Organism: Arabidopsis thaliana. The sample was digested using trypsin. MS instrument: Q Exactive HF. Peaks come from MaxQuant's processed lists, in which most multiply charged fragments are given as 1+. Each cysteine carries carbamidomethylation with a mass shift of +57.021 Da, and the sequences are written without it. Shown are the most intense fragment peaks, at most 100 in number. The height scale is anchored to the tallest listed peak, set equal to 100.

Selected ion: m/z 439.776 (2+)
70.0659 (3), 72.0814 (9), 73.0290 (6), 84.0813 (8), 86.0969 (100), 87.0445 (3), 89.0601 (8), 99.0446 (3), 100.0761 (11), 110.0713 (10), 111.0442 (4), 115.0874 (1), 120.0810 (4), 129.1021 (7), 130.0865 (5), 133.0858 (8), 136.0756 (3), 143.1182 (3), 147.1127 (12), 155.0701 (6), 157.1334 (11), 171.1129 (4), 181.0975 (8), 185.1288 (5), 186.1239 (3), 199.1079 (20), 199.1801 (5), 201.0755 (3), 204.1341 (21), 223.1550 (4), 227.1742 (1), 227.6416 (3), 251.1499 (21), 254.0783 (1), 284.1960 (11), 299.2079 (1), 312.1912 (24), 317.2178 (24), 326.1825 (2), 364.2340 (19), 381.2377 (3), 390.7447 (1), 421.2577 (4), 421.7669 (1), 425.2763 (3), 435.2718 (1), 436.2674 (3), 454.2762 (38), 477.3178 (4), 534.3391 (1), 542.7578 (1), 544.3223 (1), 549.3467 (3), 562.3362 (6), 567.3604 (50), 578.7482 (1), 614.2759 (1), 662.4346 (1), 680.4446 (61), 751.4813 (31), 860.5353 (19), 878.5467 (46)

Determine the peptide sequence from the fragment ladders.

At charge 2+, a precursor m/z of 439.776 gives a neutral mass of 877.537 Da.

From a start of water plus a proton (19.018), the y ions read from the C-terminal end:
y1 147.1127: +128.0949 = K
y2 204.1341: +57.0214 = G
y3 317.2178: +113.0837 = L/I
y4 454.2762: +137.0584 = H
y5 567.3604: +113.0842 = L/I
y6 680.4446: +113.0842 = L/I
y7 751.4813: +71.0367 = A
How far from the last y ion to MH+? 127.06 = V with the terminal +27.99

b fragments, read from the N-terminus, starting with one proton (1.007):
b2 199.1079: +198.1006 = perhaps P + T (order unknown)
b3 312.1912: +113.0833 = L/I
b4 425.2763: +113.0851 = L/I
b5 562.3362: +137.0599 = H
Going from the last b ion to the whole peptide (MH+ minus water): 298.20 = unidentified residues

(+27.99)-VALLHLGK is the matched peptide, and its calculated mass is 877.539 Da. Telling L from I takes more than these masses.

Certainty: probable
Peak labels: 72.0814 is imm. V; 84.0813 is imm. K-NH3; 86.0969 is imm. L/I; 100.0761 is a1; 110.0713 is imm. H; 129.1021 is y1-H2O; 130.0865 is y1-NH3; 147.1127 is y1; 157.1334 is internal-AL-CO; 171.1129 is a2; 181.0975 is b2-H2O; 185.1288 is internal-AL; 186.1239 is y2-H2O; 199.1079 is b2; 199.1801 is internal-LL-CO; 204.1341 is y2; 223.1550 is internal-LH-CO; 227.1742 is internal-LL; 227.6416 is y4^2; 251.1499 is internal-LH; 284.1960 is a3; 299.2079 is y3-H2O; 312.1912 is b3; 317.2178 is y3; 364.2340 is internal-LLH; 421.2577 is internal-LHLG; 425.2763 is b4; 435.2718 is internal-ALLH; 436.2674 is y4-H2O; 454.2762 is y4; 477.3178 is internal-LLHL; 534.3391 is a5; 544.3223 is b5-H2O; 562.3362 is b5; 567.3604 is y5; 680.4446 is y6; 751.4813 is y7; 878.5467 is prec